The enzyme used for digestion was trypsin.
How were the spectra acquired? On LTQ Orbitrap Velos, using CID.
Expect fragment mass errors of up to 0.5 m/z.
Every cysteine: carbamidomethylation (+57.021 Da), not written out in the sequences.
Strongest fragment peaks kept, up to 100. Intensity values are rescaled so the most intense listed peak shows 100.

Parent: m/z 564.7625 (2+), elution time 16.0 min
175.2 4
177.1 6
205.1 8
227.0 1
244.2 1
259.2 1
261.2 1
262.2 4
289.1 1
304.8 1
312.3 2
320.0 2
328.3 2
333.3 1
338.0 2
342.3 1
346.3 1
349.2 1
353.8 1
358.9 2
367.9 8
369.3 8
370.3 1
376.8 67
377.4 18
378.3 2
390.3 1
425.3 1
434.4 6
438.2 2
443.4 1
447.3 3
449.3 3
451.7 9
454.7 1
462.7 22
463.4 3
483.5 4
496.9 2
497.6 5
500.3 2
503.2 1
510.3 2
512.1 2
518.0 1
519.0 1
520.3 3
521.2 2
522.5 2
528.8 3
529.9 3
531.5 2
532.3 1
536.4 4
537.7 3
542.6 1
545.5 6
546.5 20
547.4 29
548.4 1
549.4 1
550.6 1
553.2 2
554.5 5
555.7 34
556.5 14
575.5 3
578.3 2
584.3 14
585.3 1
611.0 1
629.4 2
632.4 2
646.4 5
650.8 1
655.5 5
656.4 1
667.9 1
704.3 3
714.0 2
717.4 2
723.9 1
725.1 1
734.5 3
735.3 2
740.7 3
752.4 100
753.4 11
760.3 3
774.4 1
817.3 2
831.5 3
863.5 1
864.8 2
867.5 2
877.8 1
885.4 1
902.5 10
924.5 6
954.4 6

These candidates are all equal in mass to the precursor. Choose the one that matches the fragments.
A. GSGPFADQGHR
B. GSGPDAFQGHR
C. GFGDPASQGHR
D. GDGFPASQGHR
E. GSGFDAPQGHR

C fits best. Matched b and y ions stand at 10 for A, 9 for B, 22 for C, 16 for D and 12 for E.

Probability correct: 0.99
Explained peaks: 175.2 (y1); 369.3 (y3); 584.3 (y5); 655.5 (y6); 752.4 (y7); 376.8 (y7++); 867.5 (y8); 434.4 (y8++); 924.5 (y9); 462.7 (y9++); 536.4 (y10++); 205.1 (b2); 262.2 (b3); 377.4 (b4); 632.4 (b7); 760.3 (b8); 817.3 (b9); 954.4 (b10); 734.5 (y7-H2O); 367.9 (y7-H2O++); 177.1 (a2); 555.7 (precursor-H2O++); 370.3 (y3 isotope); 378.3 (b4 isotope); 585.3 (y5 isotope); 656.4 (y6 isotope); 753.4 (y7 isotope)